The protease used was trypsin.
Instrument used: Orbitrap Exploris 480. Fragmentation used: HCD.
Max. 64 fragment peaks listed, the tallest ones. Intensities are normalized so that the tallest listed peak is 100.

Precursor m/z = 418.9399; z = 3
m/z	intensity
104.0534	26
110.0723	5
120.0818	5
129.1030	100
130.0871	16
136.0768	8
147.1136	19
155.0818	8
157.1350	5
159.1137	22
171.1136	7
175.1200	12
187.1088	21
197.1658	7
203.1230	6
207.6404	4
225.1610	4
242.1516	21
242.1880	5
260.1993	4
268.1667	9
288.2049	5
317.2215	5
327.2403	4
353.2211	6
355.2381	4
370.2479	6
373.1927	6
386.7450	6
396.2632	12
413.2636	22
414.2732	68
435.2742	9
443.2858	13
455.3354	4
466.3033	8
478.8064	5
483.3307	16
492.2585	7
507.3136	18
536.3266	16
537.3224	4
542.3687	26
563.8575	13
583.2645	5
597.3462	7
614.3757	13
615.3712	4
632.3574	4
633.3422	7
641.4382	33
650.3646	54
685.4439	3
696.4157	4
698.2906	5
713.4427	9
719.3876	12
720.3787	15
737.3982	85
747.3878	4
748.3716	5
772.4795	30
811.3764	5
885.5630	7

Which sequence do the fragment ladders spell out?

The precursor's neutral mass is 1253.798 Da, given m/z 418.9399 and charge 3+.

For the y series, read from the C-terminus and start from water plus a proton (19.018):
y1 147.1136: +128.0958 = K
y2 260.1993: +113.0857 = L/I
y3 317.2215: +57.0222 = G
y4 414.2732: +97.0517 = P
y5 542.3687: +128.0955 = K
y6 641.4382: +99.0695 = V
y7 772.4795: +131.0413 = M
y8 885.5630: +113.0835 = L/I
Remaining mass between the last y ion and MH+: 369.24 = residues not identified by this step

b ladder (N-terminus first), start = proton (1.007):
b2 242.1880: +241.1807 = a gap that may be K + L/I (this step gives no order)
b ion 370.2479: +128.0599 = a gap that may be Q, or A + G (this step gives no order)
b ion 483.3307: +113.0828 = L/I
b ion 614.3757: +131.0450 = M
b ion 713.4427: +99.0670 = V

Together the steps give <241.1807><128.0599>LMVKPGLK, with each open stretch written as its mass. L = Leu or Ile.

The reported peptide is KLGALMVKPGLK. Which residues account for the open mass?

Gap 241.1807 -> KL (241.179)
Gap 128.0599 -> GA (128.059)
Peptide mass: 1253.789 Da (calculated).

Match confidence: 99%
Interpreted peaks:
imm M 104.0534
y1-H2O 129.1030
y1-NH3 130.0871
y1 147.1136
internal-PG 155.0818
y3++ 159.1137
internal-LG 171.1136
y4++ 207.6404
b2-NH3 225.1610
internal-LGA 242.1516
b2 242.1880
y2 260.1993
internal-PGL 268.1667
y3 317.2215
b4-NH3 353.2211
internal-LGAL 355.2381
b4 370.2479
internal-GALM 373.1927
y7++ 386.7450
y4-H2O 396.2632
prec-NH3+++ 413.2636
y4 414.2732
y8++ 443.2858
a5 455.3354
b5-NH3 466.3033
y9++ 478.8064
b5 483.3307
y10++ 507.3136
y5 542.3687
y11++ 563.8575
b6-NH3 597.3462
b6 614.3757
y6 641.4382
a7 685.4439
b7-NH3 696.4157
b7 713.4427
y7 772.4795
y8 885.5630